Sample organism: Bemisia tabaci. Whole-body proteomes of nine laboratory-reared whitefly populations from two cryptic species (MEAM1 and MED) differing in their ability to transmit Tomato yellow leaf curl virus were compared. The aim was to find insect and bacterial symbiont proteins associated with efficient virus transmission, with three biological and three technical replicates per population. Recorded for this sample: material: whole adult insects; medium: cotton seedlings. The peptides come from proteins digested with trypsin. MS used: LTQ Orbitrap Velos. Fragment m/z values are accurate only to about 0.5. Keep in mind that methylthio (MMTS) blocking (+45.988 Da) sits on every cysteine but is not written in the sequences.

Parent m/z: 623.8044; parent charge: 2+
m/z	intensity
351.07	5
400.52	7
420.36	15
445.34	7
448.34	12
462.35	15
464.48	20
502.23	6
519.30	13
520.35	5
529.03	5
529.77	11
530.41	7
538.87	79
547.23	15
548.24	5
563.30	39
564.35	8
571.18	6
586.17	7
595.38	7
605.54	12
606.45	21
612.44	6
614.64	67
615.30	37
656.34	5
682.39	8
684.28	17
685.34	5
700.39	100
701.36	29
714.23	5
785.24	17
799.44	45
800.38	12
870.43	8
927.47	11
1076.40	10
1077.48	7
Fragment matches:
| m/z | ion |
|---|---|
| 462.35 | y4 |
| 563.30 | y5 |
| 700.39 | y6 |
| 799.44 | y7 |
| 870.43 | y8 |
| 927.47 | y9 |
| 464.48 | y9^2+ |
| 1076.40 | y10 |
| 538.87 | y10^2+ |
| 595.38 | y11^2+ |
| 448.34 | b5 |
| 547.23 | b6 |
| 684.28 | b7 |
| 785.24 | b8 |
| 445.34 | y4-17 |
| 682.39 | y6-18 |
| 529.77 | y10-18^2+ |
| 656.34 | a7 |
| 614.64 | p-18^2+ |
| 548.24 | b6 isotope |
| 564.35 | y5 isotope |
| 685.34 | b7 isotope |
| 701.36 | y6 isotope |
| 800.38 | y7 isotope |
| 1077.48 | y10 isotope |
Possible identities:
- GLCGAVHTTVSR (99%)
Modified residues: only the fixed ones
Chemical formula: C50H87N17O16S2
Error: -1.3 ppm
From protein: ATP synthase subunit gamma (BEMITA_LOCUS2907, A0A9P0A374)
Location: 98-109
Order not fixed by the main ion series: T9-R12